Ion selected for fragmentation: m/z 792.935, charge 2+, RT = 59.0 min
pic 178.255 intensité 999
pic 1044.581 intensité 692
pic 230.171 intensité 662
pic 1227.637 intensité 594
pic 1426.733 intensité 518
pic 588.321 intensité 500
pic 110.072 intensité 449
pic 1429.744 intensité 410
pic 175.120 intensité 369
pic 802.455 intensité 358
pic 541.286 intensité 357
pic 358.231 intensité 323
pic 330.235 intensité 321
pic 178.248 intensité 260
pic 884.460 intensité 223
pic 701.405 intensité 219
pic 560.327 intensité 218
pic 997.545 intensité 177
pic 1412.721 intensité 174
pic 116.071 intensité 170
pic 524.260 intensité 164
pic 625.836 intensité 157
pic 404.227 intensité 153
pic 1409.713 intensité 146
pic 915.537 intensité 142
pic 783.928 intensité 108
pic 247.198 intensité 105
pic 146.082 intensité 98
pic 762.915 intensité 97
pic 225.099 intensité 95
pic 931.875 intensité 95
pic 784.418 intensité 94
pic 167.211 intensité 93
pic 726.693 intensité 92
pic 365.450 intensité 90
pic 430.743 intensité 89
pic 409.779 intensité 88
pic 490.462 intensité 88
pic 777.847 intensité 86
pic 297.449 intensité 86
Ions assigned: 110.07 imm(H); 175.12 y1; 225.10 internal HS; 230.17 cleaved tag; 330.24 a1; 358.23 b1; 404.23 y4; 524.26 y5-NH3; 541.29 y5; 560.33 a3; 588.32 b3; 625.84 b9-H2O++; 701.41 b4; 783.93 precursor-H2O++; 784.42 precursor-NH3++; 802.46 b5; 884.46 y8; 915.54 b6; 997.55 y9; 1044.58 b7; 1227.64 y11
Potential peptides: {"[TMT6plex]-QTEITLEHSAAR": "firm"}
PTMs: a TMT 6/10/11-plex tag on the N-terminus | Theoretical neutral mass: 1583.8470 Da | Cleavages seen: 8 of 11 | Species: Desulfitobacterium hafniense | Order not shown by the fragments: T2-E3, S9-A11

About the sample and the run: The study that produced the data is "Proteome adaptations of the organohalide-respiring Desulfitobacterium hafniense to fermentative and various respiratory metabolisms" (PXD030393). Organism of origin: Desulfitobacterium hafniense DCB-2. Conditions of this sample: strain: DCB-2; material: cells; extract: OFF-Gel peptide fraction; fraction: 05. Proteolysis: trypsin. Tandem mass spectra were obtained on Orbitrap Fusion Lumos by means of HCD fragmentation.